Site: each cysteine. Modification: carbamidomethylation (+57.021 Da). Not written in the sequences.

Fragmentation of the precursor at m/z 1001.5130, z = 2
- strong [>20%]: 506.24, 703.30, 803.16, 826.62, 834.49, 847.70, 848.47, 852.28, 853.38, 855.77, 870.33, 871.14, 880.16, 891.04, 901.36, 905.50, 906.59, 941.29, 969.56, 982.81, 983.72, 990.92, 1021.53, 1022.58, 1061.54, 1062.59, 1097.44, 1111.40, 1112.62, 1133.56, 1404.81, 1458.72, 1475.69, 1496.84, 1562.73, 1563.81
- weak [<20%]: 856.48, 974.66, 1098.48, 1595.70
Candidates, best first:
  GGEPVSADDLGVGGALTVLM[Oxidation]K: highly likely
Formula: C85H144N22O31S | Precursor error: +1.3 ppm | Bond coverage: 9 of 20 | Protein's organism: Ceratopteris richardii | Precursor neutral mass: 2001.011 Da
Ion assignments: 506.24 (y4); 848.47 (y8); 905.50 (y9); 1061.54 (y11); 1404.81 (y14); 1475.69 (y15); 1562.73 (y16); 880.16 (y18^2+); 941.29 (b10); 1097.44 (b12); 1595.70 (b18); 1458.72 (y15-NH3); 703.30 (y6-NH3 or y14^2+); 906.59 (y9 isotope); 1062.59 (y11 isotope); 1098.48 (b12 isotope); 1563.81 (y16 isotope)

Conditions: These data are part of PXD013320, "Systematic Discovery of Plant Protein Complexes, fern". The sample was sourced from Ceratopteris richardii. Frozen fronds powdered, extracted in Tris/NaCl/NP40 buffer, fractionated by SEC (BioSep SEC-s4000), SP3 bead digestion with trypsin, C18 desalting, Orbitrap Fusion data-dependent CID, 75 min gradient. Experimental condition: run type: fraction series; material: frond extract; extract: native extract, size exclusion chromatography. The enzyme used for digestion was trypsin. Recorded on Orbitrap Fusion. Fragment masses are of low resolution, good to about 0.5 m/z.